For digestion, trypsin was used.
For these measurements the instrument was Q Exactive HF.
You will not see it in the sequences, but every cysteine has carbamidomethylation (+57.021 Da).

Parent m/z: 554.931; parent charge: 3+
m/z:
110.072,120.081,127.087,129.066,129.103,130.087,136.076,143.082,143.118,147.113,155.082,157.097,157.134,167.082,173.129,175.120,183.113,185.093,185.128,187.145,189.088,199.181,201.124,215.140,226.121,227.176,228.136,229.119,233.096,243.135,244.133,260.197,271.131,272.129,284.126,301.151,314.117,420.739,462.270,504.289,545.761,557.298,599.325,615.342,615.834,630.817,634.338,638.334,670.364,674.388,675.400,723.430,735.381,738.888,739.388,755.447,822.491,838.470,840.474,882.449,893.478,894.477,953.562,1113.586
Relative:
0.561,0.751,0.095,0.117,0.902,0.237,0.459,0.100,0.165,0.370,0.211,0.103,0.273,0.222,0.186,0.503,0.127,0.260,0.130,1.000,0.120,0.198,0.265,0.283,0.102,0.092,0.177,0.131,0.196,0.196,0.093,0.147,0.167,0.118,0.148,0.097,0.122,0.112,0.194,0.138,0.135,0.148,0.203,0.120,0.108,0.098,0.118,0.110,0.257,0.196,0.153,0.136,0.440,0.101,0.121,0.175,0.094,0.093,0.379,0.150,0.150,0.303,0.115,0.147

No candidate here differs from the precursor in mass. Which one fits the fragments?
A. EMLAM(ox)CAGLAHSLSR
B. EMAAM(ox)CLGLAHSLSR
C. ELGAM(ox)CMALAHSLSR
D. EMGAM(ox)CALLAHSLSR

The answer is B, EMAAM(ox)CLGLAHSLSR. b and y ions matched: 6 for A, 10 for B, 5 for C and 4 for D.

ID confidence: almost certain
Fragment assignments:
- 175.120: y_1 +R
- 462.270: y_4 +SLS
- 599.325: y_5 +H
- 670.364: y_6 +A
- 840.474: y_8 +GL
- 420.739: y_8^2
- 953.562: y_9 +L
- 1113.586: y_10 +C
- 557.298: y_10^2
- 630.817: y_11^2 +M(ox)
- 314.117: b_3-H2O
- 233.096: a_2
- 110.072: immonium H